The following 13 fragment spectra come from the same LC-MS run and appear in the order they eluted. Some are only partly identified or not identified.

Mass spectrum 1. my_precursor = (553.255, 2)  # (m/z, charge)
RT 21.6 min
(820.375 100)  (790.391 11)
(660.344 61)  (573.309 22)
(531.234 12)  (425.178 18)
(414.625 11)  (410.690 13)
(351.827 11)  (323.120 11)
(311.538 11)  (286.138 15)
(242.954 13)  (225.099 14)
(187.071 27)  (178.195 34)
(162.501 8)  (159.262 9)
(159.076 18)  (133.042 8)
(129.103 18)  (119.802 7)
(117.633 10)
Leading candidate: DAVC[Carbamidomethyl]SGQAAAR (prob. 90%)
Source protein: ATP-binding cassette sub-family A member 2 (ABCA2, Q9BZC7) | Order not shown by the fragments: D1-A2, G6-R11
Assigned peaks:
573.309: y6
660.344: y7
820.375: y8
410.690: y8²⁺
187.071: b2
286.138: b3
159.076: a2
133.042: Imm-C(cam)

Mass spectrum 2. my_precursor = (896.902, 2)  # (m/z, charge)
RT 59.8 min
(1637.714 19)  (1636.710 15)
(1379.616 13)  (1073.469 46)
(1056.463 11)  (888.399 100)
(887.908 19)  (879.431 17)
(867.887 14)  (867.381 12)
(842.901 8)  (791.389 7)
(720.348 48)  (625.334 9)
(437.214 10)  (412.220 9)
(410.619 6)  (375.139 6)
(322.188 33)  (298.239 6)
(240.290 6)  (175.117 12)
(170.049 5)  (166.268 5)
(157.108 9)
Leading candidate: RPC[Carbamidomethyl]PFWNDISQC[Carbamidomethyl]GR (prob. 90%)
Source protein: ERO1-like protein alpha (ERO1A, Q96HE7) | Order not shown by the fragments: P2-C3, P4-D8, I9-G13
Assigned peaks:
175.117: y1
720.348: y6
1379.616: y11
1636.710: y13
1073.469: b8
157.108: y1-H2O
375.139: y3-NH3
887.908: parent-H2O²⁺
888.399: parent-NH3²⁺
1637.714: y13 isotope

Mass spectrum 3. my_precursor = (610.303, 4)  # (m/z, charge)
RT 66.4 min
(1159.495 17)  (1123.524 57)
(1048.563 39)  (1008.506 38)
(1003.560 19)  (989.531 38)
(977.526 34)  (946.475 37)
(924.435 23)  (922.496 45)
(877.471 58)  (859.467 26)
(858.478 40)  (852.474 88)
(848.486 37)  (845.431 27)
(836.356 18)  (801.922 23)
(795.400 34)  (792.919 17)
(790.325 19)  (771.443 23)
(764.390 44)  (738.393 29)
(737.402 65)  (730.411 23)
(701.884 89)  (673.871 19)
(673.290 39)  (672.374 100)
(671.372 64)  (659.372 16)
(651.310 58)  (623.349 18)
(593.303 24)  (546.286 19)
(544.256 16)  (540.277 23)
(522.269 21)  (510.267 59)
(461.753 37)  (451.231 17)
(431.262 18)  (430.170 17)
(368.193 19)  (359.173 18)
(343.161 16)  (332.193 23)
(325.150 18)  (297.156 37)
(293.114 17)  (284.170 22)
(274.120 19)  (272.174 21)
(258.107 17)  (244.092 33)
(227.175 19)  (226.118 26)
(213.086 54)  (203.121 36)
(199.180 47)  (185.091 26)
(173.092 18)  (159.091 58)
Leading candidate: MVQGQEYEAGGSVIHPLNLHMK (prob. 90%)
Source protein: Prenylcysteine oxidase 1 (PCYOX1, Q9UHG3) | Order not shown by the fragments: M1-Q3, G4-Q5, G10-I14, P16-K22
Assigned peaks:
852.474: y7
989.531: y8
701.884: y13²⁺
737.402: y14²⁺
801.922: y15²⁺
359.173: b3
544.256: b5
673.290: b6
836.356: b7
738.393: y6-NH3
792.919: y15-H2O²⁺
203.121: a2
258.107: internal-EAG
Likely also present: LLEQWEKDDDIEEGDLPEHK, 4+, precursor 610.29. Ions: b2 227.175, y2 284.170, y4 510.267, y5 623.349, y7 795.400, y8 924.435

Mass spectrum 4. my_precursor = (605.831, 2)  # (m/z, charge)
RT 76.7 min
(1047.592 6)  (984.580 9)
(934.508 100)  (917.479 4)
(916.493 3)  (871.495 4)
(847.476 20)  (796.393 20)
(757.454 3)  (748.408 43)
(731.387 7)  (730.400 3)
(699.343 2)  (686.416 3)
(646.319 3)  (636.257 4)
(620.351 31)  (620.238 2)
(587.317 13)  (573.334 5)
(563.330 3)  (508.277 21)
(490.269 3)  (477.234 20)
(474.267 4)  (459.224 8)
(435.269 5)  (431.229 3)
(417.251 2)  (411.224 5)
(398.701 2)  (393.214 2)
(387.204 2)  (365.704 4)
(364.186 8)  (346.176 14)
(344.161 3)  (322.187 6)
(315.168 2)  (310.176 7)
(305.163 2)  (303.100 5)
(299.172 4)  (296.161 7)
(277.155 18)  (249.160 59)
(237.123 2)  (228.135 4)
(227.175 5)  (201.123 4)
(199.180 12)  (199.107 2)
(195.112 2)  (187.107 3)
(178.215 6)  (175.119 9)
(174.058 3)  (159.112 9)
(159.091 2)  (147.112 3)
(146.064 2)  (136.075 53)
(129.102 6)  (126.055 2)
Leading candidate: YLSVQGQLFR (prob. 99%)
Source protein: Mitochondrial carrier homolog 1 (MTCH1, Q9NZJ7) | Order not shown by the fragments: none
Assigned peaks:
175.119: y1
322.187: y2
435.269: y3
563.330: y4
620.351: y5
748.408: y6
847.476: y7
934.508: y8
1047.592: y9
277.155: b2
364.186: b3
305.163: y2-NH3
731.387: y6-NH3
916.493: y8-H2O
917.479: y8-NH3
346.176: b3-H2O
249.160: a2
159.112: internal-SV-CO
187.107: internal-SV
201.123: internal-LS
228.135: internal-VQ
299.172: internal-GQL
315.168: internal-SVQ
136.075: Imm-Y

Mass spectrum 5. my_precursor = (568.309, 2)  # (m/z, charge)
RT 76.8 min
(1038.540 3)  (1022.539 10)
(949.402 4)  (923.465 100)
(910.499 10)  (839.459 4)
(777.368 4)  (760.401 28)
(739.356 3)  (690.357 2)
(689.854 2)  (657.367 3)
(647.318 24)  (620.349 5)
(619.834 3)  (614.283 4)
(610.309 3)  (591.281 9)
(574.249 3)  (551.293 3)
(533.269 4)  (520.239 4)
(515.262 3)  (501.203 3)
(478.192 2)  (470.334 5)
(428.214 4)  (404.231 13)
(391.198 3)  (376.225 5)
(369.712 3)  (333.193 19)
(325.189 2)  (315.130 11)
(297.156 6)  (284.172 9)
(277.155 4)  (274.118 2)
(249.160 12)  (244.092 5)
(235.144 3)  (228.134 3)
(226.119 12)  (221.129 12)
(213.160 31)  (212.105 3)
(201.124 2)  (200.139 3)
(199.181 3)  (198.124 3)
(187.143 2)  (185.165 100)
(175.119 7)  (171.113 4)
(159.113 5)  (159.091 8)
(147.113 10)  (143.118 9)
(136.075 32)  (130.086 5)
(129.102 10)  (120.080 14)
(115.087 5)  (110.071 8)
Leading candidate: LVYLNEAWK (prob. 99%)
Source protein: Vitamin K epoxide reductase complex subunit 1-like protein 1 (VKORC1L1, Q8N0U8) | Order not shown by the fragments: none
Assigned peaks:
147.113: y1
333.193: y2
404.231: y3
533.269: y4
647.318: y5
760.401: y6
923.465: y7
1022.539: y8
213.160: b2
376.225: b3
129.102: y1-H2O
130.086: y1-NH3
515.262: y4-H2O
185.165: a2
200.139: internal-LN-CO
228.134: internal-LN
244.092: internal-NE
249.160: internal-YL-CO
277.155: internal-YL
315.130: internal-NEA
391.198: internal-YLN
428.214: internal-LNEA
520.239: internal-YLNE
136.075: Imm-Y
159.091: Imm-W

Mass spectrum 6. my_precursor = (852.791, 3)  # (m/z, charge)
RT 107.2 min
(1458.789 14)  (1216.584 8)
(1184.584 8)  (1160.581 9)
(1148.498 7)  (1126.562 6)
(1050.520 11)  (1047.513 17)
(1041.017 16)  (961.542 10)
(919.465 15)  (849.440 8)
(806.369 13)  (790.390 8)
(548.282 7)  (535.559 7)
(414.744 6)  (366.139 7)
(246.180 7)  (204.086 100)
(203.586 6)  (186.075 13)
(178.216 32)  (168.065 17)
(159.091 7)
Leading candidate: RLYDEEIQILNAHISDTSVIVK (prob. 90%)
Order not shown by the fragments: R1-D4, L10-H13, I14-I20, V21-K22
Assigned peaks:
246.180: y2
961.542: y9
548.282: b4
806.369: b6
919.465: b7
1047.513: b8
1160.581: b9
1041.017: b18-H2O²⁺

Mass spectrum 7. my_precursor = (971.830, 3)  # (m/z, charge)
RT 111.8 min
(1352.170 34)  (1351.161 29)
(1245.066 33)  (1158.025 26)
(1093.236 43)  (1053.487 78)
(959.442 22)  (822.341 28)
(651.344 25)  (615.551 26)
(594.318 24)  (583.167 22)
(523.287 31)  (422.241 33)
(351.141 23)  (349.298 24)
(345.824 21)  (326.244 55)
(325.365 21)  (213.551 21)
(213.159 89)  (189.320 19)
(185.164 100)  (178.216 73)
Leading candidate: VILVSSSLSDRDQSLFLSADEGATFQK (prob. 90%)
Source protein: VPS10 domain-containing receptor SorCS2 (SORCS2, Q96PQ0) | Order not shown by the fragments: V1-I2, V4-L17, S18-E21, F25-K27
Assigned peaks:
422.241: y3
523.287: y4
594.318: y5
651.344: y6
1053.487: y10
1351.161: y25²⁺
213.159: b2
326.244: b3
185.164: a2

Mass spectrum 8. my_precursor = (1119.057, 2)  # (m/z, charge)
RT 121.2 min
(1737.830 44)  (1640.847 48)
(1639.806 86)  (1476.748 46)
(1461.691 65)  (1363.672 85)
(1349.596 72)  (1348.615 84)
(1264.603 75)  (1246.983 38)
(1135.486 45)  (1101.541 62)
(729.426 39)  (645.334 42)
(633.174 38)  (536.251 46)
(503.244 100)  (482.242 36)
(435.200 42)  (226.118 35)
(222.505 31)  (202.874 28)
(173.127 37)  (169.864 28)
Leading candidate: SLGELYILNVNDIQETC[Carbamidomethyl]QK (prob. 90%)
Source protein: GATOR2 complex protein WDR59 (WDR59, Q6PJI9) | Order not shown by the fragments: S1-L5, Y6-I7, N9-V10, N11-E15, C17-K19
Assigned peaks:
435.200: y3
536.251: y4
1135.486: y9
1348.615: y11
1461.691: y12
1737.830: y14
645.334: b6-H2O
173.127: a2
Likely also present: GSVAGGAVYLVYDQELLGPSDK, 2+, precursor 1119.57. Ions: y5 503.244, y10 1101.541, y11 1264.603, y12 1363.672, y13 1476.748, y14 1639.806

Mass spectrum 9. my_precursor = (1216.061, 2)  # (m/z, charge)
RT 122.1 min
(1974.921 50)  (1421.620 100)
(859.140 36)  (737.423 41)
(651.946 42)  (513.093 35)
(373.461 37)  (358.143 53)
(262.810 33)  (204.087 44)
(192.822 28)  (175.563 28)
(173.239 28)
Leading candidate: MPEVPGLQSAPSC[Carbamidomethyl]WTVLC[Carbamidomethyl]QDR (prob. 60%)
Assigned peaks:
1421.620: y11
1974.921: y17
358.143: b3

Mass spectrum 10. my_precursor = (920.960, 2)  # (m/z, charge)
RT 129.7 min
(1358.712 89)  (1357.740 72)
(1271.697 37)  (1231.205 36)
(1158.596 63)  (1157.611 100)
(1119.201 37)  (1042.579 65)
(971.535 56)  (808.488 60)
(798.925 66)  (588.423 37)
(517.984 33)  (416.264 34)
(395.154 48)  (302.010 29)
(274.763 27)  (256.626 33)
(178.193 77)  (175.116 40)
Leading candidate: EDPAASLDAYAHALLAGR (prob. 90%)
Source protein: Palmitoyl thioesterase CPT1C (CPT1C, Q8TCG5) | Order not shown by the fragments: E1-D2, P3-A5, S6-L7, A11-L14, L15-G17
Assigned peaks:
175.116: y1
416.264: y4
808.488: y8
971.535: y9
1042.579: y10
1157.611: y11
1357.740: y13
798.925: y16²⁺
395.154: b4-H2O

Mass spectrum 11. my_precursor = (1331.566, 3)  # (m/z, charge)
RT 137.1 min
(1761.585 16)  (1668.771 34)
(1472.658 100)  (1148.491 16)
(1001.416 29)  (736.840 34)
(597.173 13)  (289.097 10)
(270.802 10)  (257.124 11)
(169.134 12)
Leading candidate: NAAESSNGC[Carbamidomethyl]SNNMNAC[Carbamidomethyl]QQIC[Carbamidomethyl]LPVPGGLFSC[Carbamidomethyl]AC[Carbamidomethyl]ATGFK (prob. 60%)
Assigned peaks:
1001.416: y9
1148.491: y10
1472.658: y14
736.840: y14²⁺
1668.771: y16
257.124: b3
289.097: internal-C[Carbamidomethyl]Q

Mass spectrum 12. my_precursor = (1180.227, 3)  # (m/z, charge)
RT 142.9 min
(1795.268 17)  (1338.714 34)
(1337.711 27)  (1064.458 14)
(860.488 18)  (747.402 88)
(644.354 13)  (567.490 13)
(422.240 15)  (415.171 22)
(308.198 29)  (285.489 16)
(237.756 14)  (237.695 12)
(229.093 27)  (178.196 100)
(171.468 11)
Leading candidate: NNWPPLPSNFPVGPC[Carbamidomethyl]FYQDFSVDIPVEFQK (prob. 60%)
Assigned peaks:
422.240: y3
747.402: y6
860.488: y7
229.093: b2
415.171: b3
308.198: internal-PPL

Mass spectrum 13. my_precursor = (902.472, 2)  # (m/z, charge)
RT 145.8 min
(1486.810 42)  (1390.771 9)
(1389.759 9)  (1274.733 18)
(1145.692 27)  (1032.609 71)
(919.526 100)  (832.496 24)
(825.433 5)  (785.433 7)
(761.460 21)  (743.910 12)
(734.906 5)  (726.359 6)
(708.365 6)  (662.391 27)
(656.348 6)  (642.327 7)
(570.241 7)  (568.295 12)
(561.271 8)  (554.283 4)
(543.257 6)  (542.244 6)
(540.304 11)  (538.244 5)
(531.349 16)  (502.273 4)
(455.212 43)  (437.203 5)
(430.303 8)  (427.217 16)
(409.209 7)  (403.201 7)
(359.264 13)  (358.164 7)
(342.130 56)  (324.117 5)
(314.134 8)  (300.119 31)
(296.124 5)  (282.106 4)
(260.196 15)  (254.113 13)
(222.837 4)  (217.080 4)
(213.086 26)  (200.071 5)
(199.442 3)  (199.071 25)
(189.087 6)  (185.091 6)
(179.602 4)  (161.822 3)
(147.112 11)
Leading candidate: DTTPDELLSAVMTAVLK (prob. 99%)
Source protein: 3-ketoacyl-CoA thiolase, peroxisomal (ACAA1, P09110) | Order not shown by the fragments: D1-T2
Assigned peaks:
147.112: y1
260.196: y2
359.264: y3
430.303: y4
531.349: y5
662.391: y6
761.460: y7
832.496: y8
919.526: y9
1032.609: y10
1145.692: y11
1274.733: y12
1389.759: y13
1486.810: y14
743.910: y14²⁺
217.080: b2
734.906: y14-H2O²⁺
785.433: y15-H2O²⁺
199.071: b2-H2O
300.119: b3-H2O
189.087: a2
185.091: internal-PD-CO
213.086: internal-PD
296.124: internal-TPD-H2O
314.134: internal-TPD
324.117: internal-PDE-H2O
342.130: internal-PDE
403.201: internal-AVMT
455.212: internal-PDEL
568.295: internal-PDELL
1390.771: y13 isotope

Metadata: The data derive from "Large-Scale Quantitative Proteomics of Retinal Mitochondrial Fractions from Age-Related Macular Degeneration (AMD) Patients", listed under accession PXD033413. Taxonomy: Homo sapiens. Conditions of this sample: material: retinal pigment epithelium, organelle-enriched fraction; clinical group: no AMD (Minnesota Grading System stage 1). The proteins were cleaved with trypsin. Tandem mass spectra were obtained on Orbitrap Fusion Lumos.